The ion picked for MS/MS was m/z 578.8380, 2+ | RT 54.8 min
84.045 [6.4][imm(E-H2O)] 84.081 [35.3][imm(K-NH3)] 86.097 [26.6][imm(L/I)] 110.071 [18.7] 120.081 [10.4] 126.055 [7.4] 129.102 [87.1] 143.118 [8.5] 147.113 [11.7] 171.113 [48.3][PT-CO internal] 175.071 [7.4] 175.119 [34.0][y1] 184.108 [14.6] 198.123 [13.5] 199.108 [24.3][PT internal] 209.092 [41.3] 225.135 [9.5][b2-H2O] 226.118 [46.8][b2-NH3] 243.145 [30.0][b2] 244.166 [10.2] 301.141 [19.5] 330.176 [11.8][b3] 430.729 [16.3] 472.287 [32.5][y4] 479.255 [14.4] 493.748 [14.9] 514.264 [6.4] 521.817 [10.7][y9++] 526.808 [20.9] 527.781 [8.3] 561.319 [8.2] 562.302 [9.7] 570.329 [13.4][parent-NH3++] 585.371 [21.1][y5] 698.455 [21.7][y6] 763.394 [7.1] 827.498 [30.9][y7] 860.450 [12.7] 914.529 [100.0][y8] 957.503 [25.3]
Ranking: {"NKSELLPTVR": "99%"}
Calculated mass: 1155.6612 Da | Intensity explained: 56% | Backbone bonds with an ion: 7 of 9 | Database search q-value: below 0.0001 | Measured neutral mass: 1155.661 Da | Order taken from the database: P7-V9

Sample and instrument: The study's record names Homo sapiens and Mus musculus. Enzymatic digestion was performed using trypsin. Instrument: Q Exactive.